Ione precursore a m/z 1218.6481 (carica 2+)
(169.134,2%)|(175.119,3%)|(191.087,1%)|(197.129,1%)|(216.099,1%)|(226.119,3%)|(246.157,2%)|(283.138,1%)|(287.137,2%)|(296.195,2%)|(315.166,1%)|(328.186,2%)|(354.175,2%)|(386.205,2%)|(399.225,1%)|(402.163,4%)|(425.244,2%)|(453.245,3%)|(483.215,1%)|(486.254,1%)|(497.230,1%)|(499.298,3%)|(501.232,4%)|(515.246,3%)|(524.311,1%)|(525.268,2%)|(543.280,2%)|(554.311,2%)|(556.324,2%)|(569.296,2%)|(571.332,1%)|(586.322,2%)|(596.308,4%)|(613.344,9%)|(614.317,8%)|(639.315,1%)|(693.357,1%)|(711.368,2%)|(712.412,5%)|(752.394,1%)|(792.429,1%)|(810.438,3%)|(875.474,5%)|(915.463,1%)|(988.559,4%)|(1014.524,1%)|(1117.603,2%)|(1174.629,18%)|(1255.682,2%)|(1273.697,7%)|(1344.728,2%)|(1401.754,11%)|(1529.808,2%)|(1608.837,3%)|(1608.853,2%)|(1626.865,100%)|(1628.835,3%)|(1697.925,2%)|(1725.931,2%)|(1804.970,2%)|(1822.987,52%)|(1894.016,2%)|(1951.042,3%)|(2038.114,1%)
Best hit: VLDASGAPVPQGAVGELYVGGPGVAR, 99%
PTMs: none
Molecular formula: C108H174N30O34
Mass error: +0.3 ppm
Explained intensity: 86%
Bond coverage: 21 of 25
Protein match: Linear gramicidin synthase subunit B (lgrB1, A0ABY3YSQ8)
Residues: 1775-1800
Interpreted peaks: internal PV-28 (169.134); y1 (175.119); internal PV (197.129); internal ASG (216.099); internal PQ (226.119); y2 (246.157); internal PQG (283.138); internal ASGA (287.137); b3 (328.186); b4 (399.225); internal PQGAV (453.245); b5 (486.254); y5 (499.298); b6-18 (525.268); b6 (543.280); y6 (556.324); a7 (586.322); b7-18 (596.308); y7 (613.344); b7 (614.317); b8-18 (693.357); b8 (711.368); y8 (712.412); b9-18 (792.429); b9 (810.438); y9 (875.474); y10 (988.559); y11 (1117.603); y12 (1174.629); y13-18 (1255.682); y13 (1273.697); y14 (1344.728); y15 (1401.754); y16 (1529.808); y17-18 (1608.853); y17 (1626.865); y18 (1725.931); y19-18 (1804.970); y19 (1822.987); y20 (1894.016); y21 (1951.042)

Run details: Sample organism: Streptomyces rimosus subsp. rimosus. Protein cleavage by trypsin. Mass spectrometer used: Q Exactive HF. Note that fragments of known charge are reported as if singly charged.